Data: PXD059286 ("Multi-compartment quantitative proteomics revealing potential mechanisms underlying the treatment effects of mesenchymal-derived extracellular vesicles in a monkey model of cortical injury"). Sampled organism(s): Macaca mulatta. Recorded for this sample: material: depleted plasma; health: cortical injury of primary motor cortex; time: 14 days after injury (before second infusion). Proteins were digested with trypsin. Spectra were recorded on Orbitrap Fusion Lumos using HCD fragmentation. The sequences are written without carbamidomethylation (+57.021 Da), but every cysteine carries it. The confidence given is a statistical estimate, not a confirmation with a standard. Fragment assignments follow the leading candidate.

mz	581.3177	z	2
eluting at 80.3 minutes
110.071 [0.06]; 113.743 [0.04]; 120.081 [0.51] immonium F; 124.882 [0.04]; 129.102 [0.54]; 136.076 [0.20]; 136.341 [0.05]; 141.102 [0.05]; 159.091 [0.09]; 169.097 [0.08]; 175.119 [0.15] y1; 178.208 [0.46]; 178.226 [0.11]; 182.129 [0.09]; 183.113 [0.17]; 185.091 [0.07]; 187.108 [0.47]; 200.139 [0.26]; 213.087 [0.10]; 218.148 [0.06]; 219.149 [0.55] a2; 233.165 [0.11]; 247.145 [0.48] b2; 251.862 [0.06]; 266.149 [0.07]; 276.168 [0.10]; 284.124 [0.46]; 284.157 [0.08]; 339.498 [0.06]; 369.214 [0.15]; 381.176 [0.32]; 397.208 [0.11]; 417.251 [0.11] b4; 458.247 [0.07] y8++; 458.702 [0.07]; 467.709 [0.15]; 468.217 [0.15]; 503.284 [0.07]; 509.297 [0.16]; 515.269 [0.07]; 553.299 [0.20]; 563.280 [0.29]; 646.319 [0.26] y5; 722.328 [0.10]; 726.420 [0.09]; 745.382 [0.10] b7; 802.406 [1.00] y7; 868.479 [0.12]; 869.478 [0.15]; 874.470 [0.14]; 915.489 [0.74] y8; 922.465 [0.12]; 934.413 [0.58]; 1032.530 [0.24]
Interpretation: VFIGVNDLER - very high, 99%
PTMs: none
Calculated mass: 1160.6190 Da
Mass error: +1.6 ppm
Intensity explained: 36%
Bond coverage: 6 of 9
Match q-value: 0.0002
Protein: Collectin liver protein 1 (EGK_19229, A0A8J8XFE4)
Residues whose order the peaks leave open: V1-F2, N6-D7, L8-E9